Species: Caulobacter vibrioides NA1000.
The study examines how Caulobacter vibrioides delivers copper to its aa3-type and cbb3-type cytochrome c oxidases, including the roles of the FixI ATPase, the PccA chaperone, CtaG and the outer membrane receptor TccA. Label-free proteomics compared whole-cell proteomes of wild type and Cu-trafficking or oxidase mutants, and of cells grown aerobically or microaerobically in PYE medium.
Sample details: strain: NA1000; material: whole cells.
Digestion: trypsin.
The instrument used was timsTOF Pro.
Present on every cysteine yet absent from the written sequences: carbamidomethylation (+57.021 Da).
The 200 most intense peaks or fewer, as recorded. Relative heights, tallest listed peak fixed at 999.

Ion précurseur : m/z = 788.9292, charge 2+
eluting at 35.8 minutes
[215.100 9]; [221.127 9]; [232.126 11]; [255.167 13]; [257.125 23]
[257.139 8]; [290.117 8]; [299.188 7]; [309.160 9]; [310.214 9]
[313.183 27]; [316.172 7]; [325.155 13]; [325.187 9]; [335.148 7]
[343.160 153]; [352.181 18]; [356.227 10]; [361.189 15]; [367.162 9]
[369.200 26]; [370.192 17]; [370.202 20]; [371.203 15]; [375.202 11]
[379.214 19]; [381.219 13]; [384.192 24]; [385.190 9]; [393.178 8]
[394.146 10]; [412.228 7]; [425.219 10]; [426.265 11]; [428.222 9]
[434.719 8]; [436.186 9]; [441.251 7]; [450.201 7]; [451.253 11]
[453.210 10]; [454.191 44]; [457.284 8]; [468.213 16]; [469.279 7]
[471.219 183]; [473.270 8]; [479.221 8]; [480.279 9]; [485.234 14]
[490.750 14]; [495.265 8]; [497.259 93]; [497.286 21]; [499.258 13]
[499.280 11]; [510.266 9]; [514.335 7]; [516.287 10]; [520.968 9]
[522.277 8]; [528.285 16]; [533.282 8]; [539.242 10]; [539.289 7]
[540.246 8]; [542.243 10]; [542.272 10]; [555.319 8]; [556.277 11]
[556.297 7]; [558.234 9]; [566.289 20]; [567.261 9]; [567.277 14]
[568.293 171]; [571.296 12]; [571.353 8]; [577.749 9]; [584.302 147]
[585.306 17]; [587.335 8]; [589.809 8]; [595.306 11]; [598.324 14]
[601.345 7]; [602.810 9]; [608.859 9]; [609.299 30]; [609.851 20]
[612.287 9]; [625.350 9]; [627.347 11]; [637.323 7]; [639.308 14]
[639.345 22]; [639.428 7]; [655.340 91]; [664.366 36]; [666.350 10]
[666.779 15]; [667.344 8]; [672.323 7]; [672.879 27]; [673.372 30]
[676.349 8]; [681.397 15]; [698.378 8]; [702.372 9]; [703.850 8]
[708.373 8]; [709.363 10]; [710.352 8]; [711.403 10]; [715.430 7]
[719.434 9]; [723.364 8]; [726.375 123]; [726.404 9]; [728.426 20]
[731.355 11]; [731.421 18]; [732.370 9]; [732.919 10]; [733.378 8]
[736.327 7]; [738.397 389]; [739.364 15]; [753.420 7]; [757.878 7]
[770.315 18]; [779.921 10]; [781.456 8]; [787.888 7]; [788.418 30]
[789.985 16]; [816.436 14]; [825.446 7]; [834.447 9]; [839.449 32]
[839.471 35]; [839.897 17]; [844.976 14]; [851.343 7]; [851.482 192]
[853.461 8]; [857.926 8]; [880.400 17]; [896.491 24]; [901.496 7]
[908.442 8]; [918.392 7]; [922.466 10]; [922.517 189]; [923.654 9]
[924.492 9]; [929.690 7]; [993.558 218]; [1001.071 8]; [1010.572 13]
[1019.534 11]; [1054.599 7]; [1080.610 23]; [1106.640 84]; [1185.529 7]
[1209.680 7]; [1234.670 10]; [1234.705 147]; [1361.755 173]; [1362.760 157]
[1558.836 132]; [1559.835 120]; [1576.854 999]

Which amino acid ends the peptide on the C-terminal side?
Arginine (R)

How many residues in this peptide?
It has 15 residues.

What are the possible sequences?
1. DVQQLAALGLAQHGR | high

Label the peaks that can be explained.
mz,ion
369.200,y(3)
497.259,y(4)
568.293,y(5)
738.397,y(7)
851.482,y(8)
922.517,y(9)
993.558,y(10)
497.286,y(10)^2
1106.640,y(11)
1234.705,y(12)
731.421,y(14)^2
215.100,b(2)
343.160,b(3)
471.219,b(4)
584.302,b(5)
655.340,b(6)
726.375,b(7)
839.471,b(8)
896.491,b(9)
1080.610,b(11)
673.372,b(13)^2
664.366,y(6)-NH3
361.189,y(7)-NH3^2
834.447,y(8)-NH3
325.155,b(3)-H2O
453.210,b(4)-H2O
454.191,b(4)-NH3
566.289,b(5)-H2O
567.277,b(5)-NH3
637.323,b(6)-H2O
708.373,b(7)-H2O
709.363,b(7)-NH3
627.347,a(6)
698.378,a(7)
779.921,p-H2O^2
1576.854,p
257.125,internal QQ
469.279,internal VQQL
585.306,b(5) iso1

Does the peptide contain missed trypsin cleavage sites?
No missed cleavages.